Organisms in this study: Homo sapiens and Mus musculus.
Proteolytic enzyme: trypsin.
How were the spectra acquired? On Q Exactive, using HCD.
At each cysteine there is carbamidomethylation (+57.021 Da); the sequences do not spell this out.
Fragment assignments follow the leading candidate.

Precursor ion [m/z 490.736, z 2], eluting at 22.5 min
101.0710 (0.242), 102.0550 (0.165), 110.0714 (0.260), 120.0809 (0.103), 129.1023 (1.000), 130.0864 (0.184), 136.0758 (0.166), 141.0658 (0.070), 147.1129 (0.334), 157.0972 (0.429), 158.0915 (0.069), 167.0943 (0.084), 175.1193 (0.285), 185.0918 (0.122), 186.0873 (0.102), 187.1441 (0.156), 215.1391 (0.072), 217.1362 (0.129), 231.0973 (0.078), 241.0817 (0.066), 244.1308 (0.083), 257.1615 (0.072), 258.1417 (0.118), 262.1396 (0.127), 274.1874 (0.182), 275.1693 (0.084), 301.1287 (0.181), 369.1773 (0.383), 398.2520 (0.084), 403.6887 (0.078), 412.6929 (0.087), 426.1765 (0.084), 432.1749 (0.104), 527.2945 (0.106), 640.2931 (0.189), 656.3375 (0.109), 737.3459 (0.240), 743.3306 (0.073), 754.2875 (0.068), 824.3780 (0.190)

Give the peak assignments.
102.0550 = imm E; 129.1023 = a2; 130.0864 = y1-NH3; 136.0758 = imm Y; 147.1129 = y1; 157.0972 = b2; 185.0918 = internal SP; 244.1308 = b3; 258.1417 = y2-H2O; 369.1773 = y6++; 403.6887 = y7-H2O++; 412.6929 = y7++; 640.2931 = y5; 737.3459 = y6; 824.3780 = y7

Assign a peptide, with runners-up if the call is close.
GVSPSNYEK, very strong, 98%

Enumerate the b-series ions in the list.
b2 and b3.

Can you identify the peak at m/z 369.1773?
The annotation at m/z 369.1773 is y6++, which stands for the last 6 residues (PSNYEK), charge 2+.

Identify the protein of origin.
ADP-ribosylhydrolase ARH1 (ADPRH, P54922, Homo sapiens), residues 322 to 330.